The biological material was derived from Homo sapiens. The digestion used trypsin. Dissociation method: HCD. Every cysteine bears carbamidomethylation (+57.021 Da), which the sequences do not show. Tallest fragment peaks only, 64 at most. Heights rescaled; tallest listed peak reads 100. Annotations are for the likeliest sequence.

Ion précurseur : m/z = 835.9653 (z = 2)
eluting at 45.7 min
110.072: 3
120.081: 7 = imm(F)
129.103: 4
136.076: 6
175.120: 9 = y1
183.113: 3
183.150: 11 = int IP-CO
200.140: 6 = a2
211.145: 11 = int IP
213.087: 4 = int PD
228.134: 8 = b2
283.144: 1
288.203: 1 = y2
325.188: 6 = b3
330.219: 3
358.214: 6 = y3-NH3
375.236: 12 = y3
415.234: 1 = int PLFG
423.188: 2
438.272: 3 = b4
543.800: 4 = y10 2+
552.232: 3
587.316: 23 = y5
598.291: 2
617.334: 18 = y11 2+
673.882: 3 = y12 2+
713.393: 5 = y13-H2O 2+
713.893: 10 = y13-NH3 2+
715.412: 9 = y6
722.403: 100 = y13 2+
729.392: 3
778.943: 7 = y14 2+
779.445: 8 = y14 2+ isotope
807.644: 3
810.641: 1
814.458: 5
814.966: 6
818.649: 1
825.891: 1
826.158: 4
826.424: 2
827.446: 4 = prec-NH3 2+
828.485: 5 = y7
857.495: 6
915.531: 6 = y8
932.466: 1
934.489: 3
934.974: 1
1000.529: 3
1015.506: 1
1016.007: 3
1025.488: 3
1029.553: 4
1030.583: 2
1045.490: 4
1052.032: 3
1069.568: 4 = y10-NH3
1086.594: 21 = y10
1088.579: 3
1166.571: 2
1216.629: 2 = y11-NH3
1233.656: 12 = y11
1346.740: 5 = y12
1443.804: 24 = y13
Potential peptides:
1) [Carbamyl]-AIPLFGNSLKPDSLR (0.99)
Modifications: carbamylation on the N-terminus
Mass error: +0.5 ppm
Matched intensity: 79%
Organism: Homo sapiens